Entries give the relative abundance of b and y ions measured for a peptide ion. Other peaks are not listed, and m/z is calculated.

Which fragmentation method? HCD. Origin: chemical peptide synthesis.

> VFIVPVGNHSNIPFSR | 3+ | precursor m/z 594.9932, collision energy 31
175.119:2 (y1)
247.144:39 (b2)
262.151:1 (y2)
360.228:16 (b3)
409.219:1 (y3)
459.297:2 (b4)
479.249:2 (y8++)
506.272:16 (y4)
536.270:2 (y9++)
556.349:1 (b5)
564.781:10 (y10++)
614.315:6 (y11++)
619.356:2 (y5)
662.841:100 (y12++)
712.376:21 (y13++)
733.399:4 (y6)
768.918:7 (y14++)
820.431:11 (y7)
842.452:2 (y15++)
957.490:5 (y8)
1071.533:2 (y9)
1128.554:7 (y10)
1227.623:2 (y11)
1324.676:5 (y12)

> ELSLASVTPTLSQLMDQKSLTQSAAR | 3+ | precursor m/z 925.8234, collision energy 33
175.119:12 (y1)
243.134:26 (b2)
246.156:3 (y2)
317.193:4 (y3)
330.166:31 (b3)
404.225:11 (y4)
443.250:7 (b4)
514.287:9 (b5)
532.284:7 (y5)
601.319:2 (b6)
633.331:18 (y6)
668.338:4 (y12++)
724.880:4 (y13++)
746.416:9 (y7)
788.909:6 (y14++)
832.425:17 (y15++)
833.448:38 (y8)
888.967:12 (y16++)
939.491:5 (y17++)
961.543:16 (y9)
988.018:100 (y18++)
1038.541:67 (y19++)
1088.076:12 (y20++)
1089.601:32 (y10)
1122.593:6 (b21++)
1131.592:36 (y21++)
1167.110:25 (y22++)
1204.628:24 (y11)
1267.168:4 (y24++)
1335.669:28 (y12)
1448.753:19 (y13)
1576.811:7 (y14)
1663.843:19 (y15)
1975.028:6 (y18)

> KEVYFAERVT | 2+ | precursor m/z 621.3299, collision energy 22
120.066:2 (y1)
219.134:2 (y2)
258.145:16 (b2)
357.213:39 (b3)
375.235:12 (y3)
504.278:15 (y4)
512.267:24 (b8++)
520.277:25 (b4)
557.282:2 (y9++)
561.801:100 (b9++)
575.315:38 (y5)
667.345:17 (b5)
722.383:62 (y6)
738.382:9 (b6)
867.425:9 (b7)
885.446:76 (y7)
984.515:88 (y8)
1113.557:86 (y9)

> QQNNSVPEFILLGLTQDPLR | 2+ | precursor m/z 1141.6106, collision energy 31
175.119:5 (y1)
257.124:9 (b2)
371.167:2 (b3)
385.256:44 (y3)
485.210:4 (b4)
500.283:3 (y4)
572.242:6 (b5)
628.341:1 (y5)
671.311:6 (b6)
729.389:9 (y6)
842.473:3 (y7)
899.495:28 (y8)
899.509:28 (y16++)
1012.579:15 (y9)
1125.663:18 (y10)
1238.747:8 (y11)
1385.815:9 (y12)
1514.858:2 (y13)
1611.911:100 (y14)
1710.979:4 (y15)
1798.011:2 (y16)

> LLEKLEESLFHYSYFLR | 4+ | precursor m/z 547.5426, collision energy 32
175.119:16 (y1)
227.175:24 (b2)
288.203:5 (y2)
356.218:4 (b3)
435.271:8 (y3)
484.313:9 (b4)
493.248:36 (y7++)
566.782:20 (y8++)
597.397:4 (b5)
598.335:12 (y4)
611.317:48 (y14+++)
623.324:9 (y9++)
654.332:37 (y15+++)
666.840:32 (y10++)
670.366:4 (b11++)
685.367:51 (y5)
692.026:80 (y16+++)
726.440:5 (b6)
731.362:32 (y11++)
795.883:53 (y12++)
848.430:69 (y6)
852.425:100 (y13++)
916.473:28 (y14++)
942.514:4 (b8)
980.994:8 (y15++)
985.489:31 (y7)
1132.557:15 (y8)

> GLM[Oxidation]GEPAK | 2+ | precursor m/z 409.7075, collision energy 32
147.113:47 (y1)
171.113:31 (b2)
218.150:7 (y2)
315.203:100 (y3)
381.197:6 (y7++)
501.267:42 (y5)
648.302:41 (y6)

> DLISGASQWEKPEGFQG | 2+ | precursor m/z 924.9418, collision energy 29
204.098:34 (y2)
229.118:100 (b2)
342.202:44 (b3)
351.166:7 (y3)
408.188:6 (y4)
429.234:21 (b4)
486.256:5 (b5)
557.293:26 (b6)
634.283:95 (y6)
644.325:11 (b7)
762.378:68 (y7)
772.384:13 (b8)
810.886:6 (y15++)
891.421:42 (y8)
958.463:16 (b9)
1077.500:49 (y9)
1087.505:11 (b10)
1205.559:9 (y10)
1215.600:2 (b11)
1292.591:30 (y11)
1363.628:6 (y12)
1420.649:13 (y13)
1441.696:3 (b13)
1507.681:16 (y14)

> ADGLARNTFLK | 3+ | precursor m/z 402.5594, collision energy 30
147.113:68 (y1)
187.071:38 (b2)
244.093:6 (b3)
260.197:32 (y2)
389.732:4 (y6++)
407.265:5 (y3)
425.251:27 (y7++)
481.793:8 (y8++)
510.303:100 (y9++)
567.817:66 (y10++)
622.356:2 (y5)
849.494:9 (y7)

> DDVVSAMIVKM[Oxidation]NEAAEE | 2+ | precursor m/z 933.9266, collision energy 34
148.060:21 (y1)
231.061:39 (b2)
277.103:9 (y2)
330.130:100 (b3)
429.198:19 (b4)
516.230:7 (b5)
587.267:18 (b6)
603.299:4 (b11++)
718.308:24 (b7)
831.392:12 (b8)
930.460:7 (b9)
937.393:11 (y8)
1036.462:10 (y9)

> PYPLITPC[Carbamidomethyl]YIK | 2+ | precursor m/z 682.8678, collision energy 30
147.113:8 (y1)
260.197:2 (y2)
261.123:39 (b2)
358.176:6 (b3)
423.260:4 (y3)
471.260:6 (b4)
552.810:70 (y9++)
583.291:2 (y4)
634.341:8 (y10++)
680.344:47 (y5)
781.391:45 (y6)
894.475:62 (y7)
1007.559:23 (y8)
1104.612:100 (y9)